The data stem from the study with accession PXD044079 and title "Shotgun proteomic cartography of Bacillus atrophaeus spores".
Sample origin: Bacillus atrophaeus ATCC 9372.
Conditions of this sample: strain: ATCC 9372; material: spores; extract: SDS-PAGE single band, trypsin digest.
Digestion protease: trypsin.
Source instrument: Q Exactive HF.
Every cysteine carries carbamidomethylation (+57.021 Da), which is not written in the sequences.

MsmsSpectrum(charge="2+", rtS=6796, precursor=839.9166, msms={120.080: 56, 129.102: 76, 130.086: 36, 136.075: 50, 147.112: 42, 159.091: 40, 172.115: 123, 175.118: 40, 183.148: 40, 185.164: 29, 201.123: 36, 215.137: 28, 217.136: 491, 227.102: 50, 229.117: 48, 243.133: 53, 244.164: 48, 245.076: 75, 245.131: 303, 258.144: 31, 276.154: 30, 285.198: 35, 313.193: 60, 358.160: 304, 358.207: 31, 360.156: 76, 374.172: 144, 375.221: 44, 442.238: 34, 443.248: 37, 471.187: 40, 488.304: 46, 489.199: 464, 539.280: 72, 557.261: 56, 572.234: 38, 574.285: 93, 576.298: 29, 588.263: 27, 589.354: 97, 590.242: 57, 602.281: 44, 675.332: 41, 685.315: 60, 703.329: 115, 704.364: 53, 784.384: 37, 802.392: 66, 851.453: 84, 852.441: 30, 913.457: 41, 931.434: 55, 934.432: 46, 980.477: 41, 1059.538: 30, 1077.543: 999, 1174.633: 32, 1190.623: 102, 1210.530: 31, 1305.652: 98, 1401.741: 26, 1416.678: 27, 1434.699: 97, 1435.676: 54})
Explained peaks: 147.11 (y1+ +K); 276.15 (y2+ +E); 375.22 (y3+ +V); 488.30 (y4+ +L); 589.35 (y5+ +T); 851.45 (y7+ +FD); 980.48 (y8+ +E); 1077.54 (y9+ +P); 539.28 (y9++); 1190.62 (y10+ +L); 1305.65 (y11+ +D); 1434.70 (y12+ +E); 245.13 (b2+ +ML); 374.17 (b3+ +E); 489.20 (b4+ +D); 602.28 (b5+ +L); 129.10 (y1-H2O+); 130.09 (y1-NH3+); 258.14 (y2-H2O+); 1059.54 (y9-H2O+); 1416.68 (y12-H2O+); 471.19 (b4-H2O+); 217.14 (a2+); 574.29 (a5+); 201.12 (int. DL-CO); 215.14 (int. TL); 227.10 (int. PE); 229.12 (int. DL); 243.13 (int. LE); 245.08 (int. ED); 358.16 (int. LED); 443.25 (int. TLVE); 590.24 (int. PEFDT); 703.33 (int. PEFDTL); 120.08 (immonium F)
Possible peptides:
1) MLEDLPEFDTLVEK (near certain, 99%)
Share of listed intensity explained: 77%; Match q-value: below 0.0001; Protein: Metal-dependent carboxypeptidase (BATR1942_08895, A0ABN3ZD92); Residues: 434-447; Protein's organism: Bacillus atrophaeus; Precursor neutral mass: 1677.819 Da